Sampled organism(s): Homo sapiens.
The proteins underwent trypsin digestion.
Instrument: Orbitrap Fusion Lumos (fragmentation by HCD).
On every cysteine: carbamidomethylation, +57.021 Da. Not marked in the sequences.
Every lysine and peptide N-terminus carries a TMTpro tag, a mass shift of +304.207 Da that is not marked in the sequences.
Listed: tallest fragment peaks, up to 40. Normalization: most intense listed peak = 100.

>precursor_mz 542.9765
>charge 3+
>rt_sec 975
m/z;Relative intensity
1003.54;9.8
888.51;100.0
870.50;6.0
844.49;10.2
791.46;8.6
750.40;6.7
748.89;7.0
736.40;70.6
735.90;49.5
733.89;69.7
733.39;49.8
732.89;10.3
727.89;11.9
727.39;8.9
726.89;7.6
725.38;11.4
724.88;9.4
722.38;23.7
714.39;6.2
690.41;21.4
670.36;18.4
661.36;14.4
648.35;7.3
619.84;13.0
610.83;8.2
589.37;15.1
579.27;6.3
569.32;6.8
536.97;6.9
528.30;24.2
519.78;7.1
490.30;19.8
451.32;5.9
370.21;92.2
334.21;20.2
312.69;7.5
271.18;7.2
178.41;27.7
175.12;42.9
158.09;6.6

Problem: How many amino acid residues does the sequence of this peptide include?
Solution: The peptide has 11 residues.

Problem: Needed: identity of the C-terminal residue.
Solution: Arginine, i.e. R.

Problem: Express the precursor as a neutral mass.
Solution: Computed: 1625.908 Da. Method: (m/z − 1.00728) × 3.

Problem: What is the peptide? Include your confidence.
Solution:
1. YRDPTTVTTLR	firm

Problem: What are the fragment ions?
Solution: 175.12 [y1 +R], 490.30 [y4 +TTL], 589.37 [y5 +V], 690.41 [y6 +T], 791.46 [y7 +T], 888.51 [y8 +P], 1003.54 [y9 +D], 312.69 [b2++ +YR], 370.21 [b3++ +D], 519.78 [b6++ +PTT], 569.32 [b7++ +V], 619.84 [b8++ +T], 670.36 [b9++ +T], 158.09 [y1-NH3], 271.18 [y2-NH3], 870.50 [y8-H2O], 722.38 [b3-NH3], 610.83 [b8-H2O++], 661.36 [b9-H2O++], 536.97 [precursor-H2O+++]

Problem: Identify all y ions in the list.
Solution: y1, y4, y5, y6, y7, y8 and y9.

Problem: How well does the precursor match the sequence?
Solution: Compared with the calculated m/z (542.9760), the error amounts to +0.9 ppm.

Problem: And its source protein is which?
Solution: Serine/threonine-protein phosphatase 2A 55 kDa regulatory subunit B alpha isoform (PPP2R2A, P63151), residues 143 to 153.

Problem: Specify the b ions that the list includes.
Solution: b2, b3, b6, b7, b8 and b9.